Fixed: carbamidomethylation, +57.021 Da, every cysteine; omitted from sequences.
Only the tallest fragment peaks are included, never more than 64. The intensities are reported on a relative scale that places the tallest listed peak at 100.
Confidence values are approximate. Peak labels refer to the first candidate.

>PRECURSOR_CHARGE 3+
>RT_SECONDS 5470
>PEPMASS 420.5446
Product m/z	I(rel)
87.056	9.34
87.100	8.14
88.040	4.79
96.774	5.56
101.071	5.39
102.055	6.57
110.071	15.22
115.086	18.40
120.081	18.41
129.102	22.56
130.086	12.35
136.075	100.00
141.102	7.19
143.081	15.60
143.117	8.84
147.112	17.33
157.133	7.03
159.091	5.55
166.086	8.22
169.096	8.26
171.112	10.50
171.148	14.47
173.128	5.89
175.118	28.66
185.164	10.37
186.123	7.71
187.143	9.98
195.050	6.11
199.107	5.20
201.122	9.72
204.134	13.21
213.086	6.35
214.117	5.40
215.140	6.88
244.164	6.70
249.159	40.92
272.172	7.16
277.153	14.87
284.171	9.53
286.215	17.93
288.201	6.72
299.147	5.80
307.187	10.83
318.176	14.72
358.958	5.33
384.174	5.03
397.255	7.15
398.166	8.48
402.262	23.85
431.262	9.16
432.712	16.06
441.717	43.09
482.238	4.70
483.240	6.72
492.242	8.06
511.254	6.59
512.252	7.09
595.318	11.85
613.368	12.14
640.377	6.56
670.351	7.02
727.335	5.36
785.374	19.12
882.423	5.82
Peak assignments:
ion	m/z
y1	147.112
y2	284.171
y3	397.255
y6	670.351
y7	785.374
y8	882.423
y8 2+	441.717
y9 2+	492.242
b2	277.153
y1-H2O	129.102
y1-NH3	130.086
y5-H2O	595.318
y8-H2O 2+	432.712
y9-H2O 2+	483.240
a2	249.159
internal TP-CO	171.112
internal LT-CO	187.143
internal TP	199.107
internal PN(deam)	213.086
internal LT	215.140
imm(D)	88.040
imm(H)	110.071
imm(Y)	136.075
Likeliest peptide: YLTPN(deam)GTDIHK
Match confidence: 99%
Mods: deamidation on N5
Chemical formula: C56H86N14O19
Calculated mass: 1258.6194 Da
Explained intensity: 50%
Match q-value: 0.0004
Precursor neutral mass: 1258.612 Da

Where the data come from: Experimental condition: organism: Synechococcus; treatment: cyanophage infection. Cleavage enzyme: trypsin. Setup: Q Exactive, HCD.